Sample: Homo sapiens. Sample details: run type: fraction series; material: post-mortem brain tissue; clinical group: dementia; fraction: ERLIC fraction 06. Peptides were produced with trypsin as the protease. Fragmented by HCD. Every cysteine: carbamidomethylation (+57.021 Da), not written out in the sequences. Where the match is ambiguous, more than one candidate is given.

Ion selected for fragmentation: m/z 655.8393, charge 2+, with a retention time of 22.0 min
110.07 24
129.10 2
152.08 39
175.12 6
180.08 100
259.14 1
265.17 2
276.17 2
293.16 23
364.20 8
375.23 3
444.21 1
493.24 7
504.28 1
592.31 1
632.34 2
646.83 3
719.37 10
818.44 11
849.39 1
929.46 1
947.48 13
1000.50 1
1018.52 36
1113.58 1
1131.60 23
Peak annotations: 175.12 -> y1 +R | 276.17 -> y2 +T | 375.23 -> y3 +V | 504.28 -> y4 +E | 632.34 -> y5 +Q | 719.37 -> y6 +S | 818.44 -> y7 +V | 947.48 -> y8 +E | 1018.52 -> y9 +A | 1131.60 -> y10 +I | 180.08 -> b1 +[Acetyl]-H | 293.16 -> b2 +I | 364.20 -> b3 +A | 493.24 -> b4 +E | 592.31 -> b5 +V | 259.14 -> y2-NH3 | 929.46 -> y8-H2O | 1000.50 -> y9-H2O | 1113.58 -> y10-H2O | 152.08 -> a1 | 265.17 -> a2 | 646.83 -> parent-H2O^2+ | 444.21 -> int EVSQ | 110.07 -> imm H
Best match: [Acetyl]-HIAEVSQEVTR
Probability: 0.99
PTMs: acetylation on the N-terminus | Mass error: +1.1 ppm | Protein: Syntaxin-binding protein 1 (STXBP1, P61764) | Protein's organism: Homo sapiens | Order not fixed by the main ion series: none